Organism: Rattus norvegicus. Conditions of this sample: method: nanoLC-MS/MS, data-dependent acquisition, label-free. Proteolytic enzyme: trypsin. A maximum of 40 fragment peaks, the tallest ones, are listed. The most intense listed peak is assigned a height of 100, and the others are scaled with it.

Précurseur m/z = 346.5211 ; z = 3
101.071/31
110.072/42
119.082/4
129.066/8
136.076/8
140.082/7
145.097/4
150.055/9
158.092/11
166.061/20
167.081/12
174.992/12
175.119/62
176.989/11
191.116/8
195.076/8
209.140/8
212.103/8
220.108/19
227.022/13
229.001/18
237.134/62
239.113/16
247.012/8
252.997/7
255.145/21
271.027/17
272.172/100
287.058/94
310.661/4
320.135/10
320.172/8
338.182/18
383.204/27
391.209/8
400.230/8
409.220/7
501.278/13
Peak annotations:
y1 +R	175.12
y2 +P	272.17
y3 +Q	400.23
y4 +T	501.28
b2 +VH	237.13
b3 +T	338.18
b4 +A	409.22
y1-NH3	158.09
y2-NH3	255.15
y3-NH3	383.20
b3-H2O	320.17
b4-H2O	391.21
b6-H2O^2	310.66
a2	209.14
internal-HT	239.11
imm(Q)	101.07
imm(H)	110.07
What it could be:
* VHTAQTQPR - secure
Elemental formula: C43H72N16O14
Precursor error: +0.1 ppm
Share of listed intensity explained: 59%
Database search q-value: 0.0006
Precursor neutral mass: 1036.541 Da
Peptide ends: one end was not made by the enzyme
Order not shown by the fragments: V1-H2